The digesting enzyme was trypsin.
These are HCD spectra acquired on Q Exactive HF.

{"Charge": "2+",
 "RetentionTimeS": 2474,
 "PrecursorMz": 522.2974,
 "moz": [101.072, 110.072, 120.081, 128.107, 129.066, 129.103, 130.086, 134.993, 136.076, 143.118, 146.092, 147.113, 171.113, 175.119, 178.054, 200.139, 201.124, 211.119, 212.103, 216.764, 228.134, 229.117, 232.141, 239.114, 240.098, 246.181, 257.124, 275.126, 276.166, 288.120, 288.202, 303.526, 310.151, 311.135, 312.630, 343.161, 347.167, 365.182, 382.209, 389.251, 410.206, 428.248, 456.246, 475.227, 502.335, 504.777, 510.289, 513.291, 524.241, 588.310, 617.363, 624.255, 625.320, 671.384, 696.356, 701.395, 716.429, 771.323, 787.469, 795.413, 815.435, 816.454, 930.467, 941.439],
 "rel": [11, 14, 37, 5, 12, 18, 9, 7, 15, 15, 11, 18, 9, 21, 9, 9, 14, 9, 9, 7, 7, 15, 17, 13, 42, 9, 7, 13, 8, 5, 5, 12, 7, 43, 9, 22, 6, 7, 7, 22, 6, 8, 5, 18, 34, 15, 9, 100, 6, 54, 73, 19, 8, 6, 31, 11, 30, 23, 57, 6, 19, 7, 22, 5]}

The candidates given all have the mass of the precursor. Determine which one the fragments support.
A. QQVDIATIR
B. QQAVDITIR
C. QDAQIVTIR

B, sequence QQAVDITIR. Matched b and y ions by option: 5 for A, 8 for B and 3 for C.

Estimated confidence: 99%
Identified fragments:
mz,ion
101.07,a1+
143.12,int. AV-CO
171.11,int. AV
175.12,y1+
201.12,int. DI-CO
229.12,int. DI
239.11,b2-H2O+
240.10,b2-NH3+
257.12,b2+
288.20,y2+
310.15,b3-H2O+
311.14,b3-NH3+
389.25,y3+
410.21,b4-NH3+
502.34,y4+
513.29,parent-H2O++
617.36,y5+
716.43,y6+
787.47,y7+